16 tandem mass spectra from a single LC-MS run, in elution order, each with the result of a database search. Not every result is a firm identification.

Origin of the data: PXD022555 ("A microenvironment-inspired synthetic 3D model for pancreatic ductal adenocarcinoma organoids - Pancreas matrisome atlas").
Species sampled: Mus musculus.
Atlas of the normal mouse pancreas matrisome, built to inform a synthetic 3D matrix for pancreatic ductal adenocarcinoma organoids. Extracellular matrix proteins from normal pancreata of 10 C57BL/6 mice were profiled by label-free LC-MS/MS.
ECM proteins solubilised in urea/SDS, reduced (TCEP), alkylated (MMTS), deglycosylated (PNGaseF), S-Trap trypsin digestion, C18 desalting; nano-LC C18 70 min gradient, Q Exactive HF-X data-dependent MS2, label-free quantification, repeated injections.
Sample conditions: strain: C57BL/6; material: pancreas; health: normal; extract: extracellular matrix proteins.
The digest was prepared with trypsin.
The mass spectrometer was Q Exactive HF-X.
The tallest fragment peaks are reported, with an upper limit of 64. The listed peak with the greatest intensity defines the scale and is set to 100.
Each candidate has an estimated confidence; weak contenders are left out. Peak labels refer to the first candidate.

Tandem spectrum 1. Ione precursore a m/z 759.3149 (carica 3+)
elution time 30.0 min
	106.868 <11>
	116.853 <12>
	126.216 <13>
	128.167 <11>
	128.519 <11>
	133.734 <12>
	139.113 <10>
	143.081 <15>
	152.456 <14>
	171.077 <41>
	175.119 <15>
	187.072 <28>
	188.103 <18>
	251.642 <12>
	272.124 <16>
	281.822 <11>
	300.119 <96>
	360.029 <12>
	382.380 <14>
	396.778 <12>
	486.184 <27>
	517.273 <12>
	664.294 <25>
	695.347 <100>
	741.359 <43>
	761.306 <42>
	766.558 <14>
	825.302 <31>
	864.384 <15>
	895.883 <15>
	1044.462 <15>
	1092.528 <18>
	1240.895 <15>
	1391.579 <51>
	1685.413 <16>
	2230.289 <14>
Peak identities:
175.119  y1
825.302  y7
1391.579  y13
895.883  y18^2
187.072  b2
300.119  b3
486.184  b5
761.306  y7-CH4SO
1044.462  y10-CH4SO
272.124  a3
Putative peptide: GEP(ox)GEP(ox)GTAGP(ox)P(ox)GPSVGDEDSM(ox)R
Confidence in the match: very low, 20%
Also possible: GEP(ox)GEP(ox)GTAGPP(ox)GP(ox)SVGDEDSM(ox)R [very low, 20%]

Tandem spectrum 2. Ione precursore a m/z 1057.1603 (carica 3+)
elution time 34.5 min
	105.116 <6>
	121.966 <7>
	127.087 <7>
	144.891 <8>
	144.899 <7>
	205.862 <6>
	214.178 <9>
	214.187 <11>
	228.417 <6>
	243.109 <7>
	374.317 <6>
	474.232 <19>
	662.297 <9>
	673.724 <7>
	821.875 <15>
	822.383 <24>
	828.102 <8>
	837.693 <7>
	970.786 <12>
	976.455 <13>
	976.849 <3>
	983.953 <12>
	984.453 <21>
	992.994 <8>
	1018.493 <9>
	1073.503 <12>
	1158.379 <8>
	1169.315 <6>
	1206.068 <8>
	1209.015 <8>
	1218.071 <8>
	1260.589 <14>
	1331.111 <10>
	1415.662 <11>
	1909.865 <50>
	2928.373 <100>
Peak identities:
474.232  y4
976.455  y9
1073.503  y10
821.875  y17^2
1909.865  y20
983.953  y21^2
1415.662  y31^2
243.109  b4
1260.589  b16
822.383  y17^2+i
984.453  y21^2+i
Putative peptide: GGAGPP(ox)GPEGGKGPAGPP(ox)GP(ox)PGASGSPGLQGM(ox)P(ox)GER
Confidence in the match: very low, 10%
Also possible: GGAGPP(ox)GPEGGKGPAGP(ox)PGPP(ox)GASGSPGLQGM(ox)P(ox)GER [very low, 10%]; GGAGPP(ox)GPEGGKGPAGP(ox)PGP(ox)PGASGSP(ox)GLQGMP(ox)GER [very low, 10%]

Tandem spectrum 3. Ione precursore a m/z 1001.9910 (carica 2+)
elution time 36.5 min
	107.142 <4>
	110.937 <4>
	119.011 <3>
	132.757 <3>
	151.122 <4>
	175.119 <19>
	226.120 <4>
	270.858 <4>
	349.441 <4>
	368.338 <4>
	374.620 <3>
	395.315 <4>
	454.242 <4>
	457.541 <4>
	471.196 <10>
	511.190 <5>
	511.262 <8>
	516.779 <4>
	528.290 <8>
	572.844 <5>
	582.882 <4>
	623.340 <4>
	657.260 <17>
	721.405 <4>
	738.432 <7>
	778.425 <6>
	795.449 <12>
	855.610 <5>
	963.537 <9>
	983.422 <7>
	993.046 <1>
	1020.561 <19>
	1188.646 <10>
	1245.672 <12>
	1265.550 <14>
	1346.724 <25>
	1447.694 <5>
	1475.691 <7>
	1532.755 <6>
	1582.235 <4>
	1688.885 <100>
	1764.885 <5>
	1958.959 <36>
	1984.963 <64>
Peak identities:
175.119  y1
528.290  y6
738.432  y8
795.449  y9
963.537  y11
1020.561  y12
1188.646  y14
1245.672  y15
623.340  y15^2
1346.724  y16
1688.885  y19
471.196  b4
657.260  b6
983.422  b10
1265.550  b14
1475.691  b16
454.242  y5-NH3
511.262  y6-NH3
721.405  y8-NH3
778.425  y9-NH3
511.190  b5-NH3
1447.694  a16
226.120  int. GPA
Putative peptide: (fo)-NGDRGETGPAGPAGPIGPAGAR
Confidence in the match: high, 85%
Mods: formylation on the N-terminus
Share of listed intensity explained: 65%
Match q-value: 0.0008
Protein: Collagen alpha-1(I) chain (Col1a1, P11087)
Protein's organism: Mus musculus
Stretches of unproven order: N1-D3, G5-E6, P9-A10, P12-A13, P15-I16, G17-A21

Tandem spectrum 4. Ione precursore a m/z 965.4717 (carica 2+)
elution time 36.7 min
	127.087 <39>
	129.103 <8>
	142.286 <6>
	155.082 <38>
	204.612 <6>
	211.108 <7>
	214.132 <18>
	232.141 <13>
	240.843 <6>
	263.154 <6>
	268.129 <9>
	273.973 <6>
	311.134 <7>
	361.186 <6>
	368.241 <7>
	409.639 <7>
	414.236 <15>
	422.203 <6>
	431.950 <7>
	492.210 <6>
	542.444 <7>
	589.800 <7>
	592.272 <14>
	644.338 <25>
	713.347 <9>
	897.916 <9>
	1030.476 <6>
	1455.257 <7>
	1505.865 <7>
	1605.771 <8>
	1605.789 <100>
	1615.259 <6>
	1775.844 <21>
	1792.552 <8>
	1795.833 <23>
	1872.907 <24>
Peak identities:
232.141  y2
361.186  y3
644.338  y6
1605.789  y16
1775.844  y18
1872.907  y19
155.082  b2
268.129  b3
422.203  b5
592.272  b7
214.132  y2-H2O
127.087  a2
211.108  int. PP(ox)
Putative peptide: GPP(ox)GPP(ox)GPP(ox)GEQGLP(ox)GIEGR
Confidence in the match: very low, 35%

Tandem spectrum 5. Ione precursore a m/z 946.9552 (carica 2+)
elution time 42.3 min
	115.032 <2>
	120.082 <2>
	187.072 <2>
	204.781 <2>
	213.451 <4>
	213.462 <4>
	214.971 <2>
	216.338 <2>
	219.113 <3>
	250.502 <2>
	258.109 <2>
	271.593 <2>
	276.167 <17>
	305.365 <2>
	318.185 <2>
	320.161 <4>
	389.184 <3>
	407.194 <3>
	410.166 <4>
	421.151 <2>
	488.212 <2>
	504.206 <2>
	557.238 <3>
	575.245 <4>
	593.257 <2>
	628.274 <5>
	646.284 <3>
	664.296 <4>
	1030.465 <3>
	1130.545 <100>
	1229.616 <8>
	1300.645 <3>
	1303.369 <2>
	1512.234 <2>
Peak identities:
276.167  y2
1130.545  y11
1229.616  y12
1300.645  y13
187.072  b2
258.109  b3
593.257  b6
664.296  b7
575.245  b6-H2O
646.284  b7-H2O
219.113  int. FA
318.185  int. FAV
320.161  int. TFA
407.194  int. ASTF
120.082  immonium F
Putative peptide: AN(deam)ASTFAVPSPVSNSADTR
Confidence in the match: high, 90%
Mods: deamidation on N2
Share of listed intensity explained: 76%
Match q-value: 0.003
Protein: Laminin subunit beta-2 (Lamb2, Q61292)
Protein's organism: Mus musculus
Stretches of unproven order: A1-N2, S4-F6, P9-D17, T18-R19

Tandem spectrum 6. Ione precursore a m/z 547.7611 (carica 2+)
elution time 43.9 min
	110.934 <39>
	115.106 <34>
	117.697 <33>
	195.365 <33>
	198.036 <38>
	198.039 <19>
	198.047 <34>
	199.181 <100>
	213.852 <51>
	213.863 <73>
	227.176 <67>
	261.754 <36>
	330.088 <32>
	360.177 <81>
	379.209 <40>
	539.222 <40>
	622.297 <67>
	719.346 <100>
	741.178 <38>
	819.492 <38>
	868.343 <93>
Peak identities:
379.209  y3
622.297  y6
719.346  y7
360.177  y7^2
868.343  y8
227.176  b2
199.181  a2
Putative peptide: ILC(mmts)PGGEGFR
Confidence in the match: high, 85%
Mods: methylthio (MMTS) blocking on C3
Share of listed intensity explained: 51%
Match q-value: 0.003
Protein: Fibrillin-1 (Fbn1, Q61554)
Protein's organism: Mus musculus
Stretches of unproven order: G5-E7, G8-R10

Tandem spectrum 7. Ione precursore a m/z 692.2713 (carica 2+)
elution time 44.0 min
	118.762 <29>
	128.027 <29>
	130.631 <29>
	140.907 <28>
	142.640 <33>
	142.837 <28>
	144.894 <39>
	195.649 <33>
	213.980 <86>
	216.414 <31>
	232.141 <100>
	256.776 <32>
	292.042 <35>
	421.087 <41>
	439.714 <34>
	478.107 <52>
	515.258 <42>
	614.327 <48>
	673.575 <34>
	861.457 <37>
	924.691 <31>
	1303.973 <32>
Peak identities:
232.141  y2
515.258  y5
614.327  y6
292.042  b2
421.087  b3
478.107  b4
Putative peptide: (fo)-C(mmts)NEGYEVAPDGR
Confidence in the match: high, 90%
Mods: formylation on the N-terminus and methylthio (MMTS) blocking on C1
Share of listed intensity explained: 36%
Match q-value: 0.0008
Protein: Fibrillin-1 (Fbn1, Q61554)
Protein's organism: Mus musculus
Stretches of unproven order: C1-N2, Y5-E6, A8-D10, G11-R12

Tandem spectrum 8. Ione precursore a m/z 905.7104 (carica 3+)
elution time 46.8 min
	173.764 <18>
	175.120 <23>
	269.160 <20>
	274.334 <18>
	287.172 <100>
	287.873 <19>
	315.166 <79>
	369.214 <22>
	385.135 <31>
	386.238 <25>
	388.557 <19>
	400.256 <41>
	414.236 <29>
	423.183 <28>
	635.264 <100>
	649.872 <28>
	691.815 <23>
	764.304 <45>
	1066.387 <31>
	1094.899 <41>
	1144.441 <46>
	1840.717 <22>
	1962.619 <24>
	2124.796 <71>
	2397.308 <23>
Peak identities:
175.120  y1
423.183  y3
635.264  y5
764.304  y6
1066.387  y18^2
1094.899  y19^2
1144.441  y20^2
315.166  b4
2124.796  y19-CH4SO
287.172  a4
385.135  int. GPDD
Putative peptide: GSGIIVGPDDSAVDM(ox)DEC(mmts)KEPDVC(mmts)R
Confidence in the match: low, 60%
Also possible: GSGIIVGP(ox)DDSAVDMDEC(mmts)KEPDVC(mmts)R [very low, 25%]
Protein: Fibrillin-1 (Fbn1, Q61554)
Protein's organism: Mus musculus

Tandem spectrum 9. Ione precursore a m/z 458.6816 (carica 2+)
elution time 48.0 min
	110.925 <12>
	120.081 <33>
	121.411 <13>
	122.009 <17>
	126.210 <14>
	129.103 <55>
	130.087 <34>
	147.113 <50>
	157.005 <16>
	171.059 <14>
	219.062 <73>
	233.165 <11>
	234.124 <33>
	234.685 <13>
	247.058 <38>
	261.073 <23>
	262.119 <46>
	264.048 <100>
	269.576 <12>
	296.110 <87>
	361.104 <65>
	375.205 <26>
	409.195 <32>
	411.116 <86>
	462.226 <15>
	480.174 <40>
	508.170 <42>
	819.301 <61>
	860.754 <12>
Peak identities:
147.113  y1
296.110  y2
409.195  y3
819.301  y6
247.058  b2
361.104  b3
508.170  b4
129.103  y1-H2O
130.087  y1-NH3
219.062  a2
480.174  a4
234.124  int. NF-CO
262.119  int. NF
264.048  int. C(mmts)N
375.205  int. NFI
411.116  int. C(mmts)NF
120.081  immonium F
Putative peptide: PC(mmts)NFIC(mmts)K
Confidence in the match: very high, 99%
Mods: methylthio (MMTS) blocking on C2 and methylthio (MMTS) blocking on C6
Share of listed intensity explained: 84%
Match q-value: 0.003
Stretches of unproven order: none

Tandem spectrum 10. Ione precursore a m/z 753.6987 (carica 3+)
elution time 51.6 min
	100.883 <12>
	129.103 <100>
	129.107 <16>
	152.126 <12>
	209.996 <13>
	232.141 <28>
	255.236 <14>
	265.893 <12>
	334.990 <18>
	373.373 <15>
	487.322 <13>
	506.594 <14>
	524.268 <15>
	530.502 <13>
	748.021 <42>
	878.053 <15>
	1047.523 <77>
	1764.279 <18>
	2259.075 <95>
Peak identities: none
Putative peptide: not identified

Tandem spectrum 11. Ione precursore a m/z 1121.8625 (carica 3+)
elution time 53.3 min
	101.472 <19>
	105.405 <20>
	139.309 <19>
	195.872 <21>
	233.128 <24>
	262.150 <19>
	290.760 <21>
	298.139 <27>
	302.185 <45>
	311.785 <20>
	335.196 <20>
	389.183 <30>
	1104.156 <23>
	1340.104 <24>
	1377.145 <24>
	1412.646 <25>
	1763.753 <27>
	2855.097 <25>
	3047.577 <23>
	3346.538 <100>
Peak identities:
1412.646  y11
389.183  b3
Putative peptide: M(ox)QIQTILLC(mmts)FSFSFSAAFYFHAGEREEK via the M+1 peak
Confidence in the match: low, 60%

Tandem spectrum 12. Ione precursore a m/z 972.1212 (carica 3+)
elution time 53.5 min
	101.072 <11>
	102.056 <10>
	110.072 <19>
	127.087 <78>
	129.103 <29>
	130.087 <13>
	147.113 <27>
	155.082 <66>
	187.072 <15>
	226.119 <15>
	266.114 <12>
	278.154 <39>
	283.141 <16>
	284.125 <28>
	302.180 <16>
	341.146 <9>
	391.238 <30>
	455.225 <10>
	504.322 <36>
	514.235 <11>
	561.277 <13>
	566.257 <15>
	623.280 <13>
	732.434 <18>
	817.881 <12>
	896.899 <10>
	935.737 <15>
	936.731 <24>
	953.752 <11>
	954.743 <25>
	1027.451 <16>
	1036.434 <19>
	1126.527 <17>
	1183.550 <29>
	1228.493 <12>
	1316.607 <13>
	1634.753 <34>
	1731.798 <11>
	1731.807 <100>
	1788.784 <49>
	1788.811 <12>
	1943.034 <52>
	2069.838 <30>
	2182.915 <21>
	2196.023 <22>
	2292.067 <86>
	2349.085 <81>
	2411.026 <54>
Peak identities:
147.113  y1
278.154  y2
391.238  y3
504.322  y4
732.434  y6
1634.753  y14
817.881  y14^2
1731.798  y15
1788.811  y16
2292.067  y21
2349.085  y22
155.082  b2
284.125  b3
341.146  b4
566.257  b6
623.280  b7
1027.451  b11
514.235  b11^2
1126.527  b12
1183.550  b13
2069.838  b21
2182.915  b22
2411.026  b24
129.103  y1-H2O
130.087  y1-NH3
266.114  b3-H2O
127.087  a2
187.072  int. EG
226.119  int. PQ
283.141  int. GPQ
561.277  int. PP(ox)GHVG
101.072  immonium Q
102.056  immonium E
110.072  immonium H
Putative peptide: GPEGPQGPP(ox)GHVGPP(ox)GPDEC(mmts)EILDIIMK
Confidence in the match: moderate, 65%

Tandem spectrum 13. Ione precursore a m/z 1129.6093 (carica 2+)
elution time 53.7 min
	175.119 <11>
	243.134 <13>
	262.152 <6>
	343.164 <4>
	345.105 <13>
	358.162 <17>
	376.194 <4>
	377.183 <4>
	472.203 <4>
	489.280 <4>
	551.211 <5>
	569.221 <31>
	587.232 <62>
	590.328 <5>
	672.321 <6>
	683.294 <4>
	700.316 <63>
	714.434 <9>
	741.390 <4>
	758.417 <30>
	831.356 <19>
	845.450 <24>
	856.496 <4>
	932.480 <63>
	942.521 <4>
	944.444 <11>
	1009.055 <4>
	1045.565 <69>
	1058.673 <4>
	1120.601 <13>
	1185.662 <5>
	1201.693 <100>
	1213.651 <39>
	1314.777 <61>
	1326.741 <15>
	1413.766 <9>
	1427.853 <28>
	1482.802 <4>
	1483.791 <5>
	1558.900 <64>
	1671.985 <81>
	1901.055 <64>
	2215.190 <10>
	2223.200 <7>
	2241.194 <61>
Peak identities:
175.119  y1
1201.693  y11
1314.777  y12
1427.853  y13
714.434  y13^2
1558.900  y14
1671.985  y15
1901.055  y17
243.134  b2
358.162  b3
472.203  b4
587.232  b5
700.316  b6
831.356  b7
944.444  b8
942.521  y17-NH3^2
569.221  b5-H2O
683.294  b6-NH3
672.321  a6
1120.601  precursor-H2O^2
343.164  int. LDN
345.105  int. DND
Putative peptide: (fo)-TLDNDIMLIKLSSP(ox)VTLNAR
Confidence in the match: low, 40%

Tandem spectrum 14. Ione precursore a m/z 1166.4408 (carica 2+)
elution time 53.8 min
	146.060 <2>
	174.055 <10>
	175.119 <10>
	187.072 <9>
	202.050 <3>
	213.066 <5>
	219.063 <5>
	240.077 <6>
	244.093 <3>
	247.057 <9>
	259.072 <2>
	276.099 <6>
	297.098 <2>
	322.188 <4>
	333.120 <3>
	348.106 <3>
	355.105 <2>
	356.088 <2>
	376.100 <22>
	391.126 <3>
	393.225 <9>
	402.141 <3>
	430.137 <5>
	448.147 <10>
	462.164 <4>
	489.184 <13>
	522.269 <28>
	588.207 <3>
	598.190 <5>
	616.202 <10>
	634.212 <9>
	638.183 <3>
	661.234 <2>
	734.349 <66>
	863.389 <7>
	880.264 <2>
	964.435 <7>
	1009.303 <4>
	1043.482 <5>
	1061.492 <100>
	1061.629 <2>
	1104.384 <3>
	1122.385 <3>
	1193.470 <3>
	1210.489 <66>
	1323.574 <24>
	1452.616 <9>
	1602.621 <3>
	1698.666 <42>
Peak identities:
175.119  y1
322.188  y2
393.225  y3
522.269  y4
734.349  y6
863.389  y7
964.435  y8
1061.492  y9
1210.489  y10
1323.574  y11
1452.616  y12
1698.666  y14
187.072  b2
244.093  b3
462.164  b4
634.212  b6
880.264  b8
1009.303  b9
1122.385  b10
1043.482  y9-H2O
1193.470  y10-NH3
616.202  b6-H2O
1104.384  b10-H2O
219.063  int. PC(mmts)-CO
247.057  int. PC(mmts)
276.099  int. GW(diox)
333.120  int. GW(diox)G
348.106  int. C(mmts)PT
376.100  int. PC(mmts)E
391.126  int. W(diox)GD
448.147  int. GW(diox)GD
489.184  int. PC(mmts)EL
638.183  int. PC(mmts)ELC(mmts)
Putative peptide: GEGW(diox)GDPC(mmts)ELC(mmts)PTEPDEAFR
Confidence in the match: high, 90%
Mods: dioxidation on W4, methylthio (MMTS) blocking on C8 and methylthio (MMTS) blocking on C11
Share of listed intensity explained: 89%
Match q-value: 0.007
Protein: Fibrillin-1 (Fbn1, Q61554)
Protein's organism: Mus musculus
Stretches of unproven order: G1-E2, G5-D6, P7-C8, P15-D16

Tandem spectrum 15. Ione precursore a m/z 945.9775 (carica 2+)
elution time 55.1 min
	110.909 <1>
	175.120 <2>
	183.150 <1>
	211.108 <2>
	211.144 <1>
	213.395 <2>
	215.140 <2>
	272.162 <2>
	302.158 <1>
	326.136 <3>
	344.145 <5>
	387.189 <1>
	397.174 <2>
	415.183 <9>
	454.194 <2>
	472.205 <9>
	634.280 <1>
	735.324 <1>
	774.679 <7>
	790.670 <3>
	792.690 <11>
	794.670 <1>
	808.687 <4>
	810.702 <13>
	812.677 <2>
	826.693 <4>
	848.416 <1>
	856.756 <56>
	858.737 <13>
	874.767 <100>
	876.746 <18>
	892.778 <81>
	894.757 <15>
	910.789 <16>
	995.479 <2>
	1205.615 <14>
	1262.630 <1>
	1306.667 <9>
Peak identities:
175.120  y1
634.280  y5
735.324  y6
848.416  y7
995.479  y8
1205.615  y10
1306.667  y11
344.145  b3
415.183  b4
472.205  b5
211.108  b2-H2O
326.136  b3-H2O
397.174  b4-H2O
454.194  b5-H2O
387.189  a4
Putative peptide: (fo)-LSDAGITPLFLTSQEDR
Confidence in the match: low, 40%

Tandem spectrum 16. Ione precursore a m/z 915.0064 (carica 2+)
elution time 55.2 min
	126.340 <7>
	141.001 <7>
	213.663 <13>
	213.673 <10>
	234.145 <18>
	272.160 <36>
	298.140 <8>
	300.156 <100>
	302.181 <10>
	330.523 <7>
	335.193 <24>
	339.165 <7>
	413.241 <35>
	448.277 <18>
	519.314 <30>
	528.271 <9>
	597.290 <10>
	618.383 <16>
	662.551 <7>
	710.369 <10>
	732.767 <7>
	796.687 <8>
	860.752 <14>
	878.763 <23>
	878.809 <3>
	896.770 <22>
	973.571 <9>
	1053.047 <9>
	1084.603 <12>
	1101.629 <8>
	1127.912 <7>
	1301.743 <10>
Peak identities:
234.145  y2
335.193  y3
448.277  y4
519.314  y5
618.383  y6
973.571  y9
1101.629  y10
1301.743  y12
300.156  b3
413.241  b4
528.271  b5
1084.603  y10-NH3
597.290  b6-H2O
710.369  b7-H2O
272.160  a3
Putative peptide: (fo)-SALLDSIQNLQVALTSK
Confidence in the match: high, 90%
Mods: formylation on the N-terminus
Share of listed intensity explained: 67%
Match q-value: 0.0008
Protein: Collagen alpha-3(VI) chain (Col6a3, E9PWQ3)
Protein's organism: Mus musculus
Stretches of unproven order: S1-L3, S6-I7, N9-Q11, S16-K17